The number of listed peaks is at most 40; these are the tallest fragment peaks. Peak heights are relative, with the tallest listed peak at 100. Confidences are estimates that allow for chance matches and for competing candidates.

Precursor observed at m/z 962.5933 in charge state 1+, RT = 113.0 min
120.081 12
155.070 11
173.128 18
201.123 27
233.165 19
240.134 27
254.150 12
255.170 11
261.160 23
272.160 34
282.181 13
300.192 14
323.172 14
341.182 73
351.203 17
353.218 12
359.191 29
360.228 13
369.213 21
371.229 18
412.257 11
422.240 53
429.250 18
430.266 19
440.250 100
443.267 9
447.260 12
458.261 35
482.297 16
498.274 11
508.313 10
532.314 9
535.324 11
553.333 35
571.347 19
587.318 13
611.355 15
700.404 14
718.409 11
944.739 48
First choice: SLASVIFLL
P(correct): 0.99
Other contenders: n/a
Modifications: none | Elemental formula: C47H79N9O12 | Monoisotopic mass: 961.5848 Da | Precursor error: +1.3 ppm | Share of listed intensity explained: 60% | Observed mass: 961.586 Da
Fragment ions:
mz,ion
120.081,imm. F
173.128,a(2)
201.123,b(2)
233.165,internal-IF-CO
261.160,internal-IF
272.160,b(3)
282.181,internal-SVI-H2O
300.192,internal-SVI
341.182,b(4)-H2O
359.191,b(4)
360.228,internal-VIF
371.229,internal-LASV
430.266,a(5)
440.250,b(5)-H2O
447.260,internal-SVIF
458.261,b(5)
553.333,b(6)-H2O
571.347,b(6)
700.404,b(7)-H2O
718.409,b(7)

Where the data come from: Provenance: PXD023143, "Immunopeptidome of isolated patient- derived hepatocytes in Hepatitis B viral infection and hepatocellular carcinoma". The specimen is from Homo sapiens. The sample: extract: HLA-I bound peptides (immunoprecipitation). Protease: none. Fragment spectra were generated by HCD and measured on Orbitrap Fusion Lumos.